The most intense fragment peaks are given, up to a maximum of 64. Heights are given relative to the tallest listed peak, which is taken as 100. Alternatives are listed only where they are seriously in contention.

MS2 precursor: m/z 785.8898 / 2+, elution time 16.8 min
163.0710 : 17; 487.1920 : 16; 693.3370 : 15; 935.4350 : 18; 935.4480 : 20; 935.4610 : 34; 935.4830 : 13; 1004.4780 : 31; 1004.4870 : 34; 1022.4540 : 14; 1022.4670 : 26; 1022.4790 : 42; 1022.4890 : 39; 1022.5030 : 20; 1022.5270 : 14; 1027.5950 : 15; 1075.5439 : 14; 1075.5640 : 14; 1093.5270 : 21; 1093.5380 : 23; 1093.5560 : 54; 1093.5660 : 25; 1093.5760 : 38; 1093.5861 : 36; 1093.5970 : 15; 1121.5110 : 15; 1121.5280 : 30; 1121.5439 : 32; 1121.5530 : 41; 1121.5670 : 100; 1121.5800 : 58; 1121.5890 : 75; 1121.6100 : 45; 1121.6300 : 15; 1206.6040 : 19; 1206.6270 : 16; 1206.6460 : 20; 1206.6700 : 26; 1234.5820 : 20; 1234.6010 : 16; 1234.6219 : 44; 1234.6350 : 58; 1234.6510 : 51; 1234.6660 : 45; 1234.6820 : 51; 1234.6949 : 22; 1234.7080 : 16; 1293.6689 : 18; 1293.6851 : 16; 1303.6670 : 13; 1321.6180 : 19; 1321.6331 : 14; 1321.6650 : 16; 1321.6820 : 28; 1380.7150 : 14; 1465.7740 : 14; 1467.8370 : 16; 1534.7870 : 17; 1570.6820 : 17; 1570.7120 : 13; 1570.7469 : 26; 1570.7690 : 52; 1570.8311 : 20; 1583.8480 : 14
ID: TTGNYRIESVLSSSG
Reliability: 0.99
Could also be: nothing close
Calculated mass: 1569.7635 Da; Explained intensity: 23%; Backbone bonds with an ion: 7 of 14; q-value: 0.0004
Peaks accounted for:
1234.6350  b11
1570.7690  parent
1121.5530  b10
1022.4890  b9
935.4610  b8
1004.4780  b9-H2O
1321.6820  b12
1093.5660  a10
1206.6460  a11
1293.6689  y12-H2O
163.0710  y2
1293.6851  a12
693.3370  b6
1303.6670  b12-H2O

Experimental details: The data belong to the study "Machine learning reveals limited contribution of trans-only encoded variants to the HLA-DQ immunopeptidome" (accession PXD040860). The origin of the sample is Homo sapiens. Recorded for this sample: run type: fraction series; strain: IHW09090; material: HLA-homozygous B lymphoblastoid cells; medium: RPMI with 15% fetal bovine serum and sodium pyruvate; extract: HLA-DQ-bound peptides (SPVL3 antibody affinity eluate); fraction: RP-HPLC fraction 20. No digest: the peptides were measured without adding a protease. Instrument | TripleTOF 5600.